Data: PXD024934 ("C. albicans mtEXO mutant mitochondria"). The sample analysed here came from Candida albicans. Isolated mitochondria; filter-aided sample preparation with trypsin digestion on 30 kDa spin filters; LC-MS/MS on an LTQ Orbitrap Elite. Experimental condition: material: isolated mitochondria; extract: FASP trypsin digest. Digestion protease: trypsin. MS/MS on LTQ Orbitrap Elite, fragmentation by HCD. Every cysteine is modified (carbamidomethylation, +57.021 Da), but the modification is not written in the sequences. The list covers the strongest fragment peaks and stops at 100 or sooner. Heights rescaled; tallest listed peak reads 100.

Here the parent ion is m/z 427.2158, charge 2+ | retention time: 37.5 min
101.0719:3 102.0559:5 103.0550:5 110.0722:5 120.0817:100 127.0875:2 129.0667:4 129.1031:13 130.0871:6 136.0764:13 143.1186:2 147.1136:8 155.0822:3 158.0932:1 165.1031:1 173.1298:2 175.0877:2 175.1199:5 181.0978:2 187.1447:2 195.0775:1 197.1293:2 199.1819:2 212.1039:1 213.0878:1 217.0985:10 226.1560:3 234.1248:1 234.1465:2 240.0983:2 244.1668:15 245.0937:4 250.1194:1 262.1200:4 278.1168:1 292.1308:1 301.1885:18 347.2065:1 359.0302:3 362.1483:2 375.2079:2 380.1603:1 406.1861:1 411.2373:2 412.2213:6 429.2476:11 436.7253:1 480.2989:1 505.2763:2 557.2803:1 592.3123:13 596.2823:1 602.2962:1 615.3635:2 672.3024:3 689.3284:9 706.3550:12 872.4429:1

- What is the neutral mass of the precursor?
  852.417 Da = 2 × (m/z − 1.00728).

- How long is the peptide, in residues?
  7 residues in total.

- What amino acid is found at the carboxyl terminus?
  The residue is lysine (K).

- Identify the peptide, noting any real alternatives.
  1. FNYQGPK, probability 0.99

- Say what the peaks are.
  147.1136: y1+ +K, 244.1668: y2+ +P, 301.1885: y3+ +G, 429.2476: y4+ +Q, 592.3123: y5+ +Y, 706.3550: y6+ +N, 262.1200: b2+ +FN, 129.1031: y1-H2O+, 130.0871: y1-NH3+, 226.1560: y2-H2O+, 411.2373: y4-H2O+, 412.2213: y4-NH3+, 689.3284: y6-NH3+, 245.0937: b2-NH3+, 234.1248: a2+, 127.0875: GP-CO internal, 155.0822: GP internal, 250.1194: NY-CO internal, 278.1168: NY internal, 292.1308: YQ internal, 101.0719: imm Q, 120.0817: imm F, 136.0764: imm Y

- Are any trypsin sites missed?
  No missed sites.